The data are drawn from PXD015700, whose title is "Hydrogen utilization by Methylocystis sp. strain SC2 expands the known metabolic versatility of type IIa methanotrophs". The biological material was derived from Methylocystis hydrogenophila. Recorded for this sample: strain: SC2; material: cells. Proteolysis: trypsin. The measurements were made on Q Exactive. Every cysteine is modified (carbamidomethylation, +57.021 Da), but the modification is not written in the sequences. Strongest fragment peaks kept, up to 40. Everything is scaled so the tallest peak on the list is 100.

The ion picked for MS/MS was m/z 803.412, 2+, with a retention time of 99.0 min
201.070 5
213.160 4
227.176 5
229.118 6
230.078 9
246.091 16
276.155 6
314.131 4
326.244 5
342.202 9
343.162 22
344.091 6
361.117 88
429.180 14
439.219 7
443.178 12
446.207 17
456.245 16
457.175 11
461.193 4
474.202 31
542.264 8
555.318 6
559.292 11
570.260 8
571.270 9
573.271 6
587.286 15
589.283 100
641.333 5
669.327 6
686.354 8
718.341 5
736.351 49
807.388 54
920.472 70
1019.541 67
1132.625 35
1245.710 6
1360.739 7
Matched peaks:
* 213.160 = internal-LV
* 227.176 = internal-LL
* 229.118 = internal-DL
* 230.078 = internal-ND
* 246.091 = b2
* 276.155 = y2
* 326.244 = internal-LLV
* 342.202 = internal-DLL
* 343.162 = internal-NDL
* 344.091 = b3-NH3
* 361.117 = b3
* 443.178 = internal-PSEE
* 446.207 = a4
* 456.245 = internal-NDLL
* 457.175 = b4-NH3
* 474.202 = b4
* 559.292 = a5
* 570.260 = b5-NH3
* 571.270 = y5-H2O
* 587.286 = b5
* 589.283 = y5
* 669.327 = b6-NH3
* 686.354 = b6
* 718.341 = y6-H2O
* 736.351 = y6
* 807.388 = y7
* 920.472 = y8
* 1019.541 = y9
* 1132.625 = y10
* 1245.710 = y11
* 1360.739 = y12
Proposed sequence: MNDLLVIAFPSEEK
Reliability: near certain
Mods: none
Formula: C72H116N16O23S
Share of listed intensity explained: 92%
Bonds covered: 9 of 13
Observed mass: 1604.809 Da